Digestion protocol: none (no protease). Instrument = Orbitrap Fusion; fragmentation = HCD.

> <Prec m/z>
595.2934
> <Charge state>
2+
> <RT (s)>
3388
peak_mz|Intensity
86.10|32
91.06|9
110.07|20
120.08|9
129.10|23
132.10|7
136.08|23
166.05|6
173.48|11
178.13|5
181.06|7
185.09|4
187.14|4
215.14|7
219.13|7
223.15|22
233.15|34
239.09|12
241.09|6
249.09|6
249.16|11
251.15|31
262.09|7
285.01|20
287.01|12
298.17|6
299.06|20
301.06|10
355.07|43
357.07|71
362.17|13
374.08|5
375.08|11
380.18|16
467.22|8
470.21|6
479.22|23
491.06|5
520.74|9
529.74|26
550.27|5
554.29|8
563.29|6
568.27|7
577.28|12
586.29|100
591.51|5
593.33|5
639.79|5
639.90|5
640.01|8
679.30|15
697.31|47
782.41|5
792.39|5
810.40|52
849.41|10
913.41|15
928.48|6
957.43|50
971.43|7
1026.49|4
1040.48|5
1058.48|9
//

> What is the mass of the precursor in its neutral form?
1188.572 Da, from (m/z − 1.00728) × 2.

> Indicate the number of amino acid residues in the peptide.
A total of 10 residues.

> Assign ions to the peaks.
132.10,y1 +L
233.15,y2 +T
380.18,y3 +M[Oxidation]
251.15,b2 +HL
467.22,b4 +TD
568.27,b5 +T
697.31,b6 +E
810.40,b7 +I
957.43,b8 +M[Oxidation]
479.22,b8(2+)
1058.48,b9 +T
529.74,b9(2+)
215.14,y2-18
362.17,y3-18
550.27,b5-18
679.30,b6-18
792.39,b7-18
470.21,b8-18(2+)
1040.48,b9-18
520.74,b9-18(2+)
223.15,a2
563.29,parent-64(2+)
586.29,parent-18(2+)
249.09,int M[Oxidation]T
86.10,L/I immonium
110.07,H immonium

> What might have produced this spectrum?
- HLTDTEIM[Oxidation]TL (near certain, 99%)

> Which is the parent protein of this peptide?
Prefoldin subunit 1 (PFDN1, O60925), residues 45 to 54.

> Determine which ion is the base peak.
m/z 586.29 is assigned as parent-18(2+), that is, the whole peptide after loss of water.